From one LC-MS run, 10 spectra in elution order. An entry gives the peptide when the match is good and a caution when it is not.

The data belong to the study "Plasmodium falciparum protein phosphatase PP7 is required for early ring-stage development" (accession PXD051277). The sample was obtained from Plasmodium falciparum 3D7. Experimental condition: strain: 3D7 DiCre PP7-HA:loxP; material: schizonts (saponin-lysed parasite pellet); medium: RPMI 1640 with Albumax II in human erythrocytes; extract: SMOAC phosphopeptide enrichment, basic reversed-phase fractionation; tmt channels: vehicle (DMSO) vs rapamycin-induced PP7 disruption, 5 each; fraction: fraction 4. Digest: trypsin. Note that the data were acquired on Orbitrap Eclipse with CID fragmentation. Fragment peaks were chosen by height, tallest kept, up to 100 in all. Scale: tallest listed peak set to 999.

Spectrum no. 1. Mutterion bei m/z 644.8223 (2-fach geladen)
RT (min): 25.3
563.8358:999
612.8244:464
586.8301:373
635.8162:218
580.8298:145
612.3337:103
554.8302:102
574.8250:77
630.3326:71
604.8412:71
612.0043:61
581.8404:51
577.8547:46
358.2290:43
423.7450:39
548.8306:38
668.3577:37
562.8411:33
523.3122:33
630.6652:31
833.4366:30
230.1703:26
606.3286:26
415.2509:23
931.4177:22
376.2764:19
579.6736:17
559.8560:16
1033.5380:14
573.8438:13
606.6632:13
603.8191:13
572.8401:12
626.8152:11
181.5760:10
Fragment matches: y_1 +K[TMT6plex] 376.2764; y_2 +M[Oxidation] 523.3122; y_6 931.4177; b_1 +[TMT6plex]-Q 358.2290; b_2 +G 415.2509; y_6-H3PO4 833.4366; b_5-H3PO4 668.3577; precursor-CH4SO(2+) 612.8244; precursor-H2O(2+) 635.8162; intact tag 230.1703
Best hit: [TMT6plex]-QGPS[Phospho]SM[Oxidation]K[TMT6plex]
Assignment confidence: 60%
Also possible: [TMT6plex]-QGPSS[Phospho]M[Oxidation]K[TMT6plex], 30%

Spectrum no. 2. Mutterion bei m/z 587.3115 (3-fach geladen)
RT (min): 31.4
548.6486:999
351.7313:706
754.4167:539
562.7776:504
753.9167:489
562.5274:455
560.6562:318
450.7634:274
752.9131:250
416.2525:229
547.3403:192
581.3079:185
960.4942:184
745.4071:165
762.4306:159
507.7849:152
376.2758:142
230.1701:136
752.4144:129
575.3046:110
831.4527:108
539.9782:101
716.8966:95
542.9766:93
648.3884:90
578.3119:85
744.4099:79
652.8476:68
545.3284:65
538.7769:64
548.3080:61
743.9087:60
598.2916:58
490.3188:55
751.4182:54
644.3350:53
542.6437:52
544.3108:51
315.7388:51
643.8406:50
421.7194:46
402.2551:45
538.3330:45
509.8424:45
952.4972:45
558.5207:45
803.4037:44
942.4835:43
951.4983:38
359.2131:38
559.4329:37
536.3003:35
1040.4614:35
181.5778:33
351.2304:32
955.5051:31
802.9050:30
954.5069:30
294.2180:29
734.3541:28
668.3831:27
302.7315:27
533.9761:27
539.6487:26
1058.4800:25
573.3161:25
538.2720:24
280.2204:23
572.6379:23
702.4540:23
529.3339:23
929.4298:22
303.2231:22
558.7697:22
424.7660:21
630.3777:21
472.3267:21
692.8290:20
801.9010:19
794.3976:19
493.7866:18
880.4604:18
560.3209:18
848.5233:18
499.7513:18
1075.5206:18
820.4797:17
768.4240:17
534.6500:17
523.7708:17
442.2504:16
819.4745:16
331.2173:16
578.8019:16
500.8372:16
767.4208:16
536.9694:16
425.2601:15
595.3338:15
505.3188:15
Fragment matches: y_1 +K[TMT6plex] 376.2758; y_2 +N 490.3188; y_3 +G 547.3403; y_4 +T 648.3884; y_5 +N 762.4306; y_6 +S[Phospho] 929.4298; y_7 +E 1058.4800; b_1(2+) +[TMT6plex]-K[TMT6plex] 294.2180; b_2 +D 702.4540; b_2(2+) 351.7313; b_3(2+) +E 416.2525; b_4(2+) +S[Phospho] 499.7513; b_8(2+) 692.8290; y_4-H2O 630.3777; y_5-NH3 745.4071; y_6-H3PO4 831.4527; y_7-H3PO4 960.4942; y_7-H2O 1040.4614; y_8-H3PO4 1075.5206; b_4-H3PO4(2+) 450.7634; b_5-H3PO4(2+) 507.7849; b_6-H2O(2+) 598.2916; b_8-H3PO4(2+) 643.8406; a_1 559.4329; precursor-H2O(3+) 581.3079; precursor(2+) 880.4604; intact tag 230.1701
Best hit: [TMT6plex]-K[TMT6plex]DES[Phospho]NTGNK[TMT6plex]
Assignment confidence: 99%
Modifications: a TMT 6/10/11-plex tag on the N-terminus, a TMT 6/10/11-plex tag on K1, phosphorylation on S4 and a TMT 6/10/11-plex tag on K9
Chemical formula: C62[13C]12H126N16[15N]3O27P
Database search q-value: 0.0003

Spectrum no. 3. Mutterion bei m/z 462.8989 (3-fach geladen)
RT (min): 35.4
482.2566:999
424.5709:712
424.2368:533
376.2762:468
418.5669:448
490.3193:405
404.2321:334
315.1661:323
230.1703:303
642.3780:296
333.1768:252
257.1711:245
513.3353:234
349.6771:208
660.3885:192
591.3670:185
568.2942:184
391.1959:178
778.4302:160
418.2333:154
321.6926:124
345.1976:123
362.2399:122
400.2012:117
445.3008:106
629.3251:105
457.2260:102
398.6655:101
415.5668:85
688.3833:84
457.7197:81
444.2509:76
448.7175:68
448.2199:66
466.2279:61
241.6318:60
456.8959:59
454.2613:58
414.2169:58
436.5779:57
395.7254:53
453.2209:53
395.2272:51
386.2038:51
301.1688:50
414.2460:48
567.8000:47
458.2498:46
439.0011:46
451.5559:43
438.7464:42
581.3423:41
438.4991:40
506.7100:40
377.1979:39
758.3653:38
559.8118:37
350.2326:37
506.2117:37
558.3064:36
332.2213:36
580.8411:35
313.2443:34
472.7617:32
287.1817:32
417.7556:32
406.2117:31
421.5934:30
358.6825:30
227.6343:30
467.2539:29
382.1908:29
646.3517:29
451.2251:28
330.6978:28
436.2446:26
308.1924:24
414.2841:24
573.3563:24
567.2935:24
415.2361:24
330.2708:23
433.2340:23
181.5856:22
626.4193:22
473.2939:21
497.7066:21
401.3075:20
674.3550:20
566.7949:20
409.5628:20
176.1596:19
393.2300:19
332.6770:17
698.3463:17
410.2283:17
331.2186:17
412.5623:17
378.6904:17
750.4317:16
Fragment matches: y_1 +K[TMT6plex] 376.2762; y_2 +N 490.3193; y_3 +T 591.3670; y_4 +S[Phospho] 758.3653; y_5(2+) +F 453.2209; b_1 +[TMT6plex]-D 345.1976; b_2 +H 482.2566; b_2(2+) 241.6318; b_3 +F 629.3251; b_3(2+) 315.1661; b_4(2+) +S[Phospho] 398.6655; b_6(2+) +TN 506.2117; y_2-NH3 473.2939; y_3-H2O 573.3563; y_3-H2O(2+) 287.1817; y_4-H3PO4 660.3885; y_4-H3PO4(2+) 330.6978; y_5-H3PO4(2+) 404.2321; y_6-H3PO4(2+) 472.7617; b_4-H3PO4 698.3463; b_4-H3PO4(2+) 349.6771; b_5-H3PO4(2+) 400.2012; a_2 454.2613; precursor-H2O(3+) 456.8959; precursor-NH3(3+) 457.2260; intact tag 230.1703; b_6(2+)+i 506.7100
Best hit: [TMT6plex]-DHFS[Phospho]TNK[TMT6plex]
Assignment confidence: 98%
Modifications: a TMT 6/10/11-plex tag on the N-terminus, phosphorylation on S4 and a TMT 6/10/11-plex tag on K7
Chemical formula: C52[13C]8H94N13[15N]2O20P
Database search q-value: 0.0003

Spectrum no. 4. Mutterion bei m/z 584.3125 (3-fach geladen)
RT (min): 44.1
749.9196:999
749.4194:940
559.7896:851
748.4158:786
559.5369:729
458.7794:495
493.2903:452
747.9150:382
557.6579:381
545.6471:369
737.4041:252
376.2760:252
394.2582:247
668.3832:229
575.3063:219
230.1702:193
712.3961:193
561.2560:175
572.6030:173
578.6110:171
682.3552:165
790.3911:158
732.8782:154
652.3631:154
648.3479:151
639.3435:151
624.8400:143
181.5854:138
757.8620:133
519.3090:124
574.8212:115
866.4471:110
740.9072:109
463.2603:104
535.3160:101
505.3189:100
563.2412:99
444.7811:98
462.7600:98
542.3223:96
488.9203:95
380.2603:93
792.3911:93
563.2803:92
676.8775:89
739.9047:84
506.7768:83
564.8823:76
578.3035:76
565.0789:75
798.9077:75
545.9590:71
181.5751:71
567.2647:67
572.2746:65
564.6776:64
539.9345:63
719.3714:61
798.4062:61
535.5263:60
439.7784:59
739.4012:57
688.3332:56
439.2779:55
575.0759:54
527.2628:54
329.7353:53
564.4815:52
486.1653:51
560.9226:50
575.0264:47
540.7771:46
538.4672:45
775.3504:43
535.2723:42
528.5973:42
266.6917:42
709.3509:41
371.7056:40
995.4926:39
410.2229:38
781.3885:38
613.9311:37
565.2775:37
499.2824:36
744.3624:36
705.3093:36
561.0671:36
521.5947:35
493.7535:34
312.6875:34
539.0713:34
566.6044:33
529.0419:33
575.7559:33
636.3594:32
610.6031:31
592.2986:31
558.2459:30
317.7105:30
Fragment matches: y_1 +K[TMT6plex] 376.2760; y_2 +E 505.3189; y_3 +Y 668.3832; b_2(2+) +[TMT6plex]-AK[TMT6plex] 329.7353; b_3(2+) +E 394.2582; b_4(2+) +E 458.7794; b_7(2+) +S[Phospho]YE 688.3332; y_4-H3PO4 737.4041; y_5-H3PO4 866.4471; y_6-H3PO4 995.4926; y_7-H3PO4(2+) 676.8775; b_5-H3PO4(2+) 493.2903; b_6-H3PO4(2+) 574.8212; b_7-H3PO4(2+) 639.3435; intact tag 230.1702
Best hit: [TMT6plex]-AK[TMT6plex]EES[Phospho]YEK[TMT6plex]
Assignment confidence: 99%
Modifications: a TMT 6/10/11-plex tag on the N-terminus, a TMT 6/10/11-plex tag on K2, phosphorylation on S5 and a TMT 6/10/11-plex tag on K8
Chemical formula: C66[13C]12H127N13[15N]3O26P
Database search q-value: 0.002

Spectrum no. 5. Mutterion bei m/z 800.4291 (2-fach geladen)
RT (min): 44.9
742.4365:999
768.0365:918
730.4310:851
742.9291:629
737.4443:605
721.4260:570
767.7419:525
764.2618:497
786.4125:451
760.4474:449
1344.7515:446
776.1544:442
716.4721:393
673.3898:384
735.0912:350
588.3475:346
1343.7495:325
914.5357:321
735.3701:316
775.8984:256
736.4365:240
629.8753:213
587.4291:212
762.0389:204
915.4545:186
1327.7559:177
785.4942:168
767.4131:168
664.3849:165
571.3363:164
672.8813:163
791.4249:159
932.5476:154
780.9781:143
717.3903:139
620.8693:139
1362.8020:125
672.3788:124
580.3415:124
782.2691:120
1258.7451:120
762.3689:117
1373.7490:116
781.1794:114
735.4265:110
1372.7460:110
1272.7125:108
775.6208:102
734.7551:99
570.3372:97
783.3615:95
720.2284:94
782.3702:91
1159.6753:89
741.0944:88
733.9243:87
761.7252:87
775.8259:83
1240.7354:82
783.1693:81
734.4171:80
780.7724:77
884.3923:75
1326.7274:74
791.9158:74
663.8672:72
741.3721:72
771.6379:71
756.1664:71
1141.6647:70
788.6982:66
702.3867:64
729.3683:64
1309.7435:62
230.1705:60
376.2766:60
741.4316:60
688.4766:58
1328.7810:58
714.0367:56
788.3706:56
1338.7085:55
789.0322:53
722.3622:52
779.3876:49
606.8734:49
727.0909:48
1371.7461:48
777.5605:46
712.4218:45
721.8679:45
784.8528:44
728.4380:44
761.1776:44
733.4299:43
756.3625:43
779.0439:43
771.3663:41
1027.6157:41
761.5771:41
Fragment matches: y_7 884.3923; b_1 +[TMT6plex]-K[TMT6plex] 587.4291; b_2 +E 716.4721; b_4 +SE 932.5476; b_6 +LN 1159.6753; b_6(2+) 580.3415; b_7 +V 1258.7451; b_7(2+) 629.8753; y_5-H3PO4 570.3372; y_7-H3PO4 786.4125; y_8-H3PO4 915.4545; b_3-H2O 785.4942; b_4-H2O 914.5357; b_5-H2O 1027.6157; b_6-H2O 1141.6647; b_6-H2O(2+) 571.3363; b_7-H2O 1240.7354; b_7-H2O(2+) 620.8693; b_8-H3PO4 1327.7559; b_8-H3PO4(2+) 664.3849; a_2 688.4766; precursor-H2O(2+) 791.4249; precursor-NH3(2+) 791.9158; intact tag 230.1705
Best hit: [TMT6plex]-K[TMT6plex]ESELNVS[Phospho]R
Assignment confidence: 65%
Also possible: [TMT6plex]-K[TMT6plex]ES[Phospho]ELNVSR, 30%

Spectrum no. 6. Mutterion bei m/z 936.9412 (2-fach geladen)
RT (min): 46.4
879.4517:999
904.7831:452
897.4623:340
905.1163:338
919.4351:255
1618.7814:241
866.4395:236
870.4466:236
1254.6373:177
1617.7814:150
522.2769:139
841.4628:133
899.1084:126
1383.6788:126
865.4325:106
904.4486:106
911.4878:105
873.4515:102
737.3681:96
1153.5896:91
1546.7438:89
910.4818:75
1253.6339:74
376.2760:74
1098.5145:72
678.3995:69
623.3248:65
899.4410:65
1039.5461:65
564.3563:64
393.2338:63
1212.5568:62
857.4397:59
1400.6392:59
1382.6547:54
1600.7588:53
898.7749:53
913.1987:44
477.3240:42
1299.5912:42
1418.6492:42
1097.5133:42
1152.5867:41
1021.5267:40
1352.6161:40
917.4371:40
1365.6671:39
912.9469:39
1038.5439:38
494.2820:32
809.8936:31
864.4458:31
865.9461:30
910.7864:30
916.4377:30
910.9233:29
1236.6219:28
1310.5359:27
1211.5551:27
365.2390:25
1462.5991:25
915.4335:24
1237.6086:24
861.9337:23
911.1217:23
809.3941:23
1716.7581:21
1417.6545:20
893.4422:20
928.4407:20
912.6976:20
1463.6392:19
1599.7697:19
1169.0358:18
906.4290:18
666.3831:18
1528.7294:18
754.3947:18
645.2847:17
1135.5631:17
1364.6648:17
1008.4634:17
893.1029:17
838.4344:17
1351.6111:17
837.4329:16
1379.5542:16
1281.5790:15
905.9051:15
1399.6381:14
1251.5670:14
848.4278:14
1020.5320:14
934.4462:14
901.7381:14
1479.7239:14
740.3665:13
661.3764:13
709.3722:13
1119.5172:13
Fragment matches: y_1 +K[TMT6plex] 376.2760; y_2 +T 477.3240; y_3 +S 564.3563; y_4 +N 678.3995; y_5 +Y 841.4628; y_6 +S[Phospho] 1008.4634; y_9 +TNQ 1351.6111; b_1 +[TMT6plex]-Y 393.2338; b_2 +E 522.2769; b_3 +T 623.3248; b_4 +N 737.3681; b_5 +Q 865.4325; y_4-NH3 661.3764; y_6-H3PO4 910.4818; y_7-H3PO4 1038.5439; y_8-H3PO4 1152.5867; y_9-H3PO4 1253.6339; y_10-NH3 1463.6392; b_6-H3PO4 934.4462; b_7-H3PO4 1097.5133; b_8-H3PO4 1211.5551; b_10-H3PO4 1399.6381; a_1 365.2390; a_2 494.2820; a_4 709.3722; a_5 837.4329; a_5+i 838.4344
Best hit: [TMT6plex]-YETNQS[Phospho]YNSTK[TMT6plex]
Assignment confidence: 99%
Modifications: a TMT 6/10/11-plex tag on the N-terminus, phosphorylation on S6 and a TMT 6/10/11-plex tag on K11
Chemical formula: C72[13C]8H124N17[15N]2O30P
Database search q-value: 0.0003

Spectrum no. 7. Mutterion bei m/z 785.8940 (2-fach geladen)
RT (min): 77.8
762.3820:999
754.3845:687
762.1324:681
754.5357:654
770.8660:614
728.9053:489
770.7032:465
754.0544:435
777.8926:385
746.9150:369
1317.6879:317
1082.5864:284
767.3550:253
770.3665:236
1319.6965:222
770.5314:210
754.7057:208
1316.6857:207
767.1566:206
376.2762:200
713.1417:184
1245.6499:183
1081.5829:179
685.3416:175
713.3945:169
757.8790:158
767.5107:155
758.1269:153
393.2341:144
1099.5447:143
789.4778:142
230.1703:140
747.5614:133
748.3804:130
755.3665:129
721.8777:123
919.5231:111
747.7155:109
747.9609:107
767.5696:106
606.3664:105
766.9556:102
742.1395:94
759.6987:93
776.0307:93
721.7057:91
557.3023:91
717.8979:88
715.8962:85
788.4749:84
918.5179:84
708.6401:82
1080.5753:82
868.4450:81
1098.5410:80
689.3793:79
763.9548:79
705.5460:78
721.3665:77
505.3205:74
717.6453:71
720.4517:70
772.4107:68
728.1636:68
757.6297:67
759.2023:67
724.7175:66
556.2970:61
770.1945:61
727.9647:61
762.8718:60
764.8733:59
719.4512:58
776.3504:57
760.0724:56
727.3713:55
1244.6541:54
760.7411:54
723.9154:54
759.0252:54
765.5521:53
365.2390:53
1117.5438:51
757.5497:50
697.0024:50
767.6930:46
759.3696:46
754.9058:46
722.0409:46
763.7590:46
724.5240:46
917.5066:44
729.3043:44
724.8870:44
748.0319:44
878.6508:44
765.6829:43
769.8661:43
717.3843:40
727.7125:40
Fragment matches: y_1 +K[TMT6plex] 376.2762; y_2 +E 505.3205; y_3 +T 606.3664; y_4 +I 719.4512; b_1 +[TMT6plex]-Y 393.2341; b_2 +Y 556.2970; b_3 +E 685.3416; y_5-H3PO4 788.4749; y_5-H2O 868.4450; y_6-H3PO4 917.5066; y_7-H3PO4 1080.5753; a_1 365.2390; intact tag 230.1703
Best hit: [TMT6plex]-YYES[Phospho]ITEK[TMT6plex]
Assignment confidence: 90%
Modifications: a TMT 6/10/11-plex tag on the N-terminus, phosphorylation on S4 and a TMT 6/10/11-plex tag on K8
Chemical formula: C63[13C]8H110N11[15N]2O24P
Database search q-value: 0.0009

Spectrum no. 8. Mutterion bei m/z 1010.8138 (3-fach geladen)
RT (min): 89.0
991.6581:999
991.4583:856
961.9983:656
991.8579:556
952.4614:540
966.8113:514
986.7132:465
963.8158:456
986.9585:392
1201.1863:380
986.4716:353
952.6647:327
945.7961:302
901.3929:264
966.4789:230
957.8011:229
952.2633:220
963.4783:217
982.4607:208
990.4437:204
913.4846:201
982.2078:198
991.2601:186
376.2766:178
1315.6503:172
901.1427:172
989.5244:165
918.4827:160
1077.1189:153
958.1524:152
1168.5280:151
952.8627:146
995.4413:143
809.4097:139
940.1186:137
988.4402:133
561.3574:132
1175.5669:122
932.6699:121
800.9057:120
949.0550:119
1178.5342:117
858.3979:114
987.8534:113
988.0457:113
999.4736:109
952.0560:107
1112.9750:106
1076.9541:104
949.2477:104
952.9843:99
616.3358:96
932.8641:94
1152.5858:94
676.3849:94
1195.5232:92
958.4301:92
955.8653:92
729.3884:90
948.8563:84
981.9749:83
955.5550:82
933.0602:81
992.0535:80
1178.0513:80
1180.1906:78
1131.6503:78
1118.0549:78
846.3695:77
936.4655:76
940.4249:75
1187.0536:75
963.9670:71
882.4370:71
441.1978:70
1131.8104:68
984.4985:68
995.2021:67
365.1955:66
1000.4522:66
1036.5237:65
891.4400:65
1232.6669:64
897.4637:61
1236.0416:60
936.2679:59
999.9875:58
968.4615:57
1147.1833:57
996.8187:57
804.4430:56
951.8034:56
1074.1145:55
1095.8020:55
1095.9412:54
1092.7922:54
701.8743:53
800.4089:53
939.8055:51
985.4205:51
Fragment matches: y_1 +K[TMT6plex] 376.2766; y_3 +NA 561.3574; y_4 +D 676.3849; y_5 +Q 804.4430; y_6 +N 918.4827; y_7 +A 989.5244; y_8 +Y 1152.5858; y_9 +Y 1315.6503; b_4 729.3884; b_4(2+) 365.1955; b_6 +II 955.5550; b_8(2+) +FE 616.3358; b_12(2+) 858.3979; b_12-H3PO4(2+) 809.4097
Best hit: [TMT6plex]-NRNDIIFETS[Phospho]TDYYANQDNAK[TMT6plex]
Assignment confidence: 55%
Also possible: [TMT6plex]-NRNDIIFETST[Phospho]DYYANQDNAK[TMT6plex], 20%; [TMT6plex]-NRNDIIFET[Phospho]STDYYANQDNAK[TMT6plex], 15%

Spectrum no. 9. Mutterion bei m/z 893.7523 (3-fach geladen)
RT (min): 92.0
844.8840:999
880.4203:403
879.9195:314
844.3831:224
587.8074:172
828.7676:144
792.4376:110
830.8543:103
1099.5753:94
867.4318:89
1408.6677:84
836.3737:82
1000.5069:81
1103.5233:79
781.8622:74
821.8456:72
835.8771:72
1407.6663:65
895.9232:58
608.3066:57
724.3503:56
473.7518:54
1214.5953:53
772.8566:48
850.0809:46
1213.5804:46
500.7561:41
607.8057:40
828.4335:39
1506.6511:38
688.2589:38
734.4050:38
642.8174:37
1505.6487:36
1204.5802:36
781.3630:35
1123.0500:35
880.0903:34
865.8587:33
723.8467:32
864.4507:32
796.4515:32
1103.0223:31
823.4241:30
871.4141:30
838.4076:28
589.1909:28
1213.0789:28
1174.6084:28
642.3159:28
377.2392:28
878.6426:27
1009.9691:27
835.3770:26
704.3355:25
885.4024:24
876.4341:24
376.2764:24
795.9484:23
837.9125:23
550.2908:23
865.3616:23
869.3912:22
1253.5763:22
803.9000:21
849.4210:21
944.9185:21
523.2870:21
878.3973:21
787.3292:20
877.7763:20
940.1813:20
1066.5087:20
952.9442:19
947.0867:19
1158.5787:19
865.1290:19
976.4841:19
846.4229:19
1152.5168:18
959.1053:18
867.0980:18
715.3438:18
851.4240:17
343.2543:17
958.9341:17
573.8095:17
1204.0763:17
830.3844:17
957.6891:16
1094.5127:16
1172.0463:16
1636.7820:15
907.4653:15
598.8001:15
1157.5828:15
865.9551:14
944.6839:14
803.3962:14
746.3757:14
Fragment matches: y_6 792.4376; y_7 +D 907.4653; y_12 1505.6487; b_1 +[TMT6plex]-F 377.2392; b_6(2+) 473.7518; b_7(2+) +V 523.2870; b_8 +E 1174.6084; b_8(2+) 587.8074; b_11(2+) +PGY 746.3757; b_12(2+) +N 803.3962; y_8-H3PO4 976.4841; y_12-H3PO4 1407.6663; y_12-H3PO4(2+) 704.3355; y_19-H3PO4(2+) 1103.0223; b_8-NH3 1157.5828; b_13-H3PO4(2+) 837.9125; b_19-H3PO4(2+) 1204.0763; b_12(2+)+i 803.9000; b_13-H3PO4(2+)+i 838.4076; y_19-H3PO4(2+)+i 1103.5233; b_8-NH3+i 1158.5787; b_19-H3PO4(2+)+i 1204.5802; y_12-H3PO4+i 1408.6677; y_12+i 1506.6511
Best hit: [TMT6plex]-FPNSRDVEPGYNS[Phospho]DNNILYR
Assignment confidence: 90%
Modifications: a TMT 6/10/11-plex tag on the N-terminus and phosphorylation on S13
Chemical formula: C111[13C]4H173N31[15N]O40P
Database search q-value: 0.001

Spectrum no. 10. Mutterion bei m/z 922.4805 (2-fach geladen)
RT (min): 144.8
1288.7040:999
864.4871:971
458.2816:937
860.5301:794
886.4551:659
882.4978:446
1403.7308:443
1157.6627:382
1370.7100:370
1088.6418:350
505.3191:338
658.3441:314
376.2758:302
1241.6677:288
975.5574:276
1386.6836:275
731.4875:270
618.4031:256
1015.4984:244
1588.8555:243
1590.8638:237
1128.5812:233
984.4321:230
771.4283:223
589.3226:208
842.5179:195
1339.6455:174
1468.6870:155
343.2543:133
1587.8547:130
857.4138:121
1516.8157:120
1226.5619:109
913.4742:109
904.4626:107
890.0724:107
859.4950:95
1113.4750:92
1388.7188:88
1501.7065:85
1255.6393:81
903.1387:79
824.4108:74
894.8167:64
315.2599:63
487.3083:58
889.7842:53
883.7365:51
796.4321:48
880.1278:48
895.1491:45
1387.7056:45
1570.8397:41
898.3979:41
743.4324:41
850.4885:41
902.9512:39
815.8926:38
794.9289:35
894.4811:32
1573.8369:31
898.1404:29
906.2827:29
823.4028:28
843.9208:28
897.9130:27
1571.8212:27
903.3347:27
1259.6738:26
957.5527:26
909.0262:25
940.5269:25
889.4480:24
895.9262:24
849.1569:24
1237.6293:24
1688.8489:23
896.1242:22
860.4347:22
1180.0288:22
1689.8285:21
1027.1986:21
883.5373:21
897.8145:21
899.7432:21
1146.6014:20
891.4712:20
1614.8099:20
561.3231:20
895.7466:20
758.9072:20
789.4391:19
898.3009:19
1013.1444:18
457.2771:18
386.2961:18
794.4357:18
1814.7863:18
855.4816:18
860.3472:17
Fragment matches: y_1 +K[TMT6plex] 376.2758; y_2 +E 505.3191; y_3 +I 618.4031; y_4 +L 731.4875; y_5 +E 860.5301; y_6 +D 975.5574; y_7 +L 1088.6418; y_8 +S[Phospho] 1255.6393; y_9 +M 1386.6836; y_10 +D 1501.7065; b_1 +[TMT6plex]-I 343.2543; b_2 +D 458.2816; b_3 +M 589.3226; b_6 +S[Phospho]LD 984.4321; b_7 +E 1113.4750; b_8 +L 1226.5619; b_9 +I 1339.6455; b_10 +E 1468.6870; y_2-H2O 487.3083; y_5-H2O 842.5179; y_6-H2O 957.5527; y_8-H3PO4 1157.6627; y_8-H2O 1237.6293; y_9-H3PO4 1288.7040; y_10-H3PO4 1403.7308; b_4-H3PO4 658.3441; b_5-H3PO4 771.4283; b_6-H3PO4 886.4551; b_7-H3PO4 1015.4984; b_8-H3PO4 1128.5812; b_9-H3PO4 1241.6677; b_10-H3PO4 1370.7100; a_1 315.2599; a_3 561.3231; precursor-H2O(2+) 913.4742
Best hit: [TMT6plex]-IDMS[Phospho]LDELIEK[TMT6plex]
Assignment confidence: 99%
Modifications: a TMT 6/10/11-plex tag on the N-terminus, phosphorylation on S4 and a TMT 6/10/11-plex tag on K11
Chemical formula: C72[13C]8H137N14[15N]2O28PS
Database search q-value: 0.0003